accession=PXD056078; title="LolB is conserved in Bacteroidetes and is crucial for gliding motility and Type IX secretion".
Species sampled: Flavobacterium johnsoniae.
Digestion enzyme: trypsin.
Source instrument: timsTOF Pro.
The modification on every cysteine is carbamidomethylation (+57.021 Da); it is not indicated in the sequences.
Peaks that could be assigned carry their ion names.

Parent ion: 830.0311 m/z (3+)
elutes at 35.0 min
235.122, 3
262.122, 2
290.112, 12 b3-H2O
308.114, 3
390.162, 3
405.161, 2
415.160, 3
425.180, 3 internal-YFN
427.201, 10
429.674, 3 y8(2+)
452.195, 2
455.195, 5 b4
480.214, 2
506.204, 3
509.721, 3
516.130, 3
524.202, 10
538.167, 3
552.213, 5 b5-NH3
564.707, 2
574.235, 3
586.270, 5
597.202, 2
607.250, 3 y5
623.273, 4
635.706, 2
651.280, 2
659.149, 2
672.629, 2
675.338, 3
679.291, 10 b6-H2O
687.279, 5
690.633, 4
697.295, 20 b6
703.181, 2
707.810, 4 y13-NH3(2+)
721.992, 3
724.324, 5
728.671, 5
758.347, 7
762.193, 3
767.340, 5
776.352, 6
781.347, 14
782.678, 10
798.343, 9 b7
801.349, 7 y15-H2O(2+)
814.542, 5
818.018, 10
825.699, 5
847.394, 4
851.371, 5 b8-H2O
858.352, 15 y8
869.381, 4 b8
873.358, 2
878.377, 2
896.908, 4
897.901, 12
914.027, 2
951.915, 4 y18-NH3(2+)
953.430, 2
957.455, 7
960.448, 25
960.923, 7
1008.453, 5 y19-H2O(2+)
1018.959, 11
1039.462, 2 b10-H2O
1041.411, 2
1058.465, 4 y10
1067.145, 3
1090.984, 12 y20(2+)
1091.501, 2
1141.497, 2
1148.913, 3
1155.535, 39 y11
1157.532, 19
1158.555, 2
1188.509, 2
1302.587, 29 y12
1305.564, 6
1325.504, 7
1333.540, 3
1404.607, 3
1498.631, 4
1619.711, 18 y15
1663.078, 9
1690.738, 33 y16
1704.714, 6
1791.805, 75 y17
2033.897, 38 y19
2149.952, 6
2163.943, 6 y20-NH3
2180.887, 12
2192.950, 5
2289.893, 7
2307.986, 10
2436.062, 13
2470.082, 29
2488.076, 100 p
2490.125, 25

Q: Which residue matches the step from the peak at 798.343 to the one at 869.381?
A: The residue mass of alanine (A) is 71.037, which matches the gap of 71.038.

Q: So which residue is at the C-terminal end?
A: R, that is, arginine.

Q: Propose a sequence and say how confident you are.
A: GSYFNQTASTEFPTVGGHDAMDR 99%

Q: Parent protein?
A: Outer membrane protein beta-barrel domain-containing protein (BKM63_07515, A0A1J7CAI1), residues 34 to 56.

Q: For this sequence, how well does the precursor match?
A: By calculation the m/z is 830.0326, which means an error of -1.9 ppm.

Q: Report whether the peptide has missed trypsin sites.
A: Zero missed sites.